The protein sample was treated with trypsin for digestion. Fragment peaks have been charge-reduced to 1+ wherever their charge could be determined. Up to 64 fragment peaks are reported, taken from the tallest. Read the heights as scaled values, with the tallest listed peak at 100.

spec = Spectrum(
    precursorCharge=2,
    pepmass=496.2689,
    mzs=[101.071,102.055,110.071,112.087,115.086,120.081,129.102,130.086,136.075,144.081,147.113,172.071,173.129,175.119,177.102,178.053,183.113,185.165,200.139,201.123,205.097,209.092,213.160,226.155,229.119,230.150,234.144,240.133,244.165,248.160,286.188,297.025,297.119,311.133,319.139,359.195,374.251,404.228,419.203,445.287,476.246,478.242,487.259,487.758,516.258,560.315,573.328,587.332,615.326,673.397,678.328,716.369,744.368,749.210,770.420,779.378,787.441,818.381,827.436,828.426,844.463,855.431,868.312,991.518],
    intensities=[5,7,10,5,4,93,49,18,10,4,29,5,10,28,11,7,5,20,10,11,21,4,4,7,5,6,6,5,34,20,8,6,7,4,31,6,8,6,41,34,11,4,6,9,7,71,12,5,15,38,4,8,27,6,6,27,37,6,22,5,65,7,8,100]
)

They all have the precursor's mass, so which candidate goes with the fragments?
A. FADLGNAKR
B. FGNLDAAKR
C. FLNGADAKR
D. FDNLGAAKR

Answer: B

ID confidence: very high, 99%
Peak annotations: y1 at 175.12 | y3 at 374.25 | y4 at 445.29 | y5 at 560.32 | y6 at 673.40 | y7 at 787.44 | y8 at 844.46 | b2 at 205.10 | b3 at 319.14 | y2-NH3 at 286.19 | y7-NH3 at 770.42 | y8-NH3 at 827.44 | a2 at 177.10 | precursor-H2O++ at 487.26 | precursor-NH3++ at 487.76 | GN internal at 172.07 | AK internal at 200.14 | LD-CO internal at 201.12 | LD internal at 229.12 | imm. R-NH3 at 112.09 | imm. F at 120.08